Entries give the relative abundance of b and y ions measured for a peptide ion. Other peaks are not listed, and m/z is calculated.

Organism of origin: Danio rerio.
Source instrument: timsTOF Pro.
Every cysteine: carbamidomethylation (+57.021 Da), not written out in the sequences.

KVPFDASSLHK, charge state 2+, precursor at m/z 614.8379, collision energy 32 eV
284.172 | 482 y2
397.256 | 642 y3
571.320 | 464 y5
587.319 | 357 b5
642.357 | 660 y6
745.388 | 178 b7
757.384 | 606 y7
832.420 | 963 b8
904.452 | 464 y8
945.504 | 696 b9
1001.505 | 999 y9
1100.573 | 606 y10

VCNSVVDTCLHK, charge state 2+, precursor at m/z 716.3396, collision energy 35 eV
260.106 | 814 b2
284.172 | 444 y2
374.149 | 814 b3
397.256 | 204 y3
461.181 | 851 b4
557.286 | 389 y4
560.250 | 426 b5
658.334 | 814 y5
773.361 | 833 y6
872.429 | 888 y7
971.498 | 999 y8
1058.530 | 185 y9
1172.573 | 185 y10

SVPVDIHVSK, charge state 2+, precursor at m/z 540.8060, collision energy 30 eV
234.145 | 242 y2
333.213 | 196 y3
470.272 | 598 y4
498.256 | 67 b5
583.356 | 345 y5
698.383 | 999 y6
748.399 | 268 b7
797.452 | 360 y7
894.504 | 855 y8

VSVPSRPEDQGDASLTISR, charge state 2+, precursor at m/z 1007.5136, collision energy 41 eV
589.367 | 161 y5
626.362 | 370 b6
747.436 | 838 y7
967.484 | 999 b9
1047.543 | 660 y10
1267.591 | 660 b12

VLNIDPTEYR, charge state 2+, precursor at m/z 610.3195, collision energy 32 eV
213.160 | 269 b2
327.203 | 730 b3
338.182 | 403 y2
440.287 | 538 b4
467.225 | 173 y3
555.314 | 240 b5
568.273 | 327 y4
665.325 | 999 y5
780.352 | 394 y6
893.436 | 394 y7
1007.479 | 125 y8
1045.520 | 86 b9